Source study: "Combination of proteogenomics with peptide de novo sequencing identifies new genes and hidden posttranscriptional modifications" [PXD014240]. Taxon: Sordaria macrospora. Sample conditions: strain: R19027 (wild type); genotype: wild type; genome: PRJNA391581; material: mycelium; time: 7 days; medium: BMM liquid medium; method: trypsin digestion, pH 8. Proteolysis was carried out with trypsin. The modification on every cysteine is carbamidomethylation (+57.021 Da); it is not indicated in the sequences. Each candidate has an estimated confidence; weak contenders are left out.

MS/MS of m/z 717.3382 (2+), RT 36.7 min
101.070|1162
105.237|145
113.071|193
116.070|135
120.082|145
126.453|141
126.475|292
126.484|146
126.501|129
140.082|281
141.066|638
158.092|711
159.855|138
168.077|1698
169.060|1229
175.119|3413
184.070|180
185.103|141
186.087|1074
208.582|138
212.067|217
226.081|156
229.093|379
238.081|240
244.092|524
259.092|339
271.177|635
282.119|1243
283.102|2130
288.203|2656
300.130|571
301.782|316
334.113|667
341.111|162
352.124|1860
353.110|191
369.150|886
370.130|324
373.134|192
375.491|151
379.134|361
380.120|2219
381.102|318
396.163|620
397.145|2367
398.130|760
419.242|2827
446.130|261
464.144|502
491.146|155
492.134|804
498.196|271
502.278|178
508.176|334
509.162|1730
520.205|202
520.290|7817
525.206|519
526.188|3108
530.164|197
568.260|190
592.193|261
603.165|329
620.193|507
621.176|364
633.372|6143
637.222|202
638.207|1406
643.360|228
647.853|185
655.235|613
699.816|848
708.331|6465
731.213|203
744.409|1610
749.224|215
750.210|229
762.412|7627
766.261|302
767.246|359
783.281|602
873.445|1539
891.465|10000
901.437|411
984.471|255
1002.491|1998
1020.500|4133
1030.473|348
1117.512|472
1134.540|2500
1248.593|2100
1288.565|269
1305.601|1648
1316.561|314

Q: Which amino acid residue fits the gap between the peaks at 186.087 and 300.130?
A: Subtraction gives 114.043, which matches the residue mass of asparagine (N) (114.043).

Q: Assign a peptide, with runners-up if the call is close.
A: QGNNEEEITMLR [99%]

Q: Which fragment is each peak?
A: 891.465 is y7, 520.290 is y4, 762.412 is y6, 708.331 is p-H2O++, 633.372 is y5, 1020.500 is y8, 175.119 is y1, 526.188 is b5-NH3, 419.242 is y3, 288.203 is y2, 1134.540 is y9, 397.145 is b4-NH3, 283.102 is b3-NH3, 1248.593 is y10, 1002.491 is y8-H2O, 168.077 is b2-H2O, 1305.601 is y11, 744.409 is y6-H2O, 873.445 is y7-H2O, 282.119 is b3-H2O, 169.060 is b2-NH3, 101.070 is a1, 186.087 is b2, 158.092 is a2, 271.177 is y2-NH3, 396.163 is b4-H2O, 655.235 is b6-NH3, 783.281 is b7-H2O, 300.130 is b3, 244.092 is internal-NE, 525.206 is b5-H2O, 1117.512 is y9-NH3, 229.093 is internal-NN, 259.092 is internal-EE, 1288.565 is y11-NH3, 373.134 is internal-NEE, 502.278 is y4-H2O, 226.081 is internal-NE-H2O

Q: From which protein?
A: Eukaryotic translation initiation factor 3 subunit L (SMACR_00095, A0A8S8ZTP2), residues 129 to 140.

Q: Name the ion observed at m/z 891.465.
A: The ion y7 gives the peak at m/z 891.465; it corresponds to the last 7 residues (EEITMLR), charge 1+.

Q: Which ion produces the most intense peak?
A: Identity of m/z 891.465: y7 - the last 7 residues (EEITMLR), charge 1+.